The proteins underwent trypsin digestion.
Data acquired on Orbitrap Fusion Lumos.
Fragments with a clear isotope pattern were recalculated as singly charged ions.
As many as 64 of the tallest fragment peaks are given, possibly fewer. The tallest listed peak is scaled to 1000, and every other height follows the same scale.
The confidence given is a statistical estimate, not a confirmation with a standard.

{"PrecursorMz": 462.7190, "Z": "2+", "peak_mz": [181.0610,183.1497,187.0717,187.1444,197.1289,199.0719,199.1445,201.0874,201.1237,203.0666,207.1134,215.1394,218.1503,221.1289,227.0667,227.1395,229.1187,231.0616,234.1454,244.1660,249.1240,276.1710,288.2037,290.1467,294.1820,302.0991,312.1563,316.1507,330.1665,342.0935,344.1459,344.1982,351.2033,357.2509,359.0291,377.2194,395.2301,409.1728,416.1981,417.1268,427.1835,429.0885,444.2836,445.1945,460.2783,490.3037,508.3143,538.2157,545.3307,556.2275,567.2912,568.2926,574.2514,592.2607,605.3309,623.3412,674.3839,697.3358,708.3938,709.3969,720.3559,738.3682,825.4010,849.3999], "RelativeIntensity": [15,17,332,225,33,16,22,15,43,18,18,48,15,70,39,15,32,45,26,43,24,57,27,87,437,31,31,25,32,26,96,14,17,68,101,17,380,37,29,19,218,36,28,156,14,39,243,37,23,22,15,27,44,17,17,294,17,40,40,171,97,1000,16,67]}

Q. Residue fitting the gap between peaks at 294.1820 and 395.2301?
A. The interval measures 101.0481 and matches threonine (T), residue mass 101.0477.

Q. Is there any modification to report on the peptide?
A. No, none.

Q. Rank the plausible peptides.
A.
- GEDDLTFK [99%]

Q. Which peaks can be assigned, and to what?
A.
ion	m/z
b2	187.0717
int(LT-CO)	187.1444
int(LT-H2O)	197.1289
int(DL-CO)	201.1237
int(DD-CO)	203.0666
int(LT)	215.1394
int(TF-CO)	221.1289
int(DL)	229.1187
int(DD)	231.0616
int(TF)	249.1240
y2-H2O	276.1710
y2	294.1820
b3	302.0991
int(DLT-H2O)	312.1563
int(DLT)	330.1665
int(DDL)	344.1459
y3-H2O	377.2194
y3	395.2301
b4	417.1268
int(DDLT)	445.1945
y4-H2O	490.3037
y4	508.3143
y5-H2O	605.3309
y5	623.3412
y6-H2O	720.3559
y6	738.3682
y7-H2O	849.3999

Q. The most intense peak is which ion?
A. The peak at m/z 738.3682 is y6: the last 6 residues (DDLTFK), charge 1+.

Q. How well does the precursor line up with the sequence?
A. The mass error is -0.2 ppm, as the calculated m/z is 462.7191.

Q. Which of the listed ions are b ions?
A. b2, b3 and b4.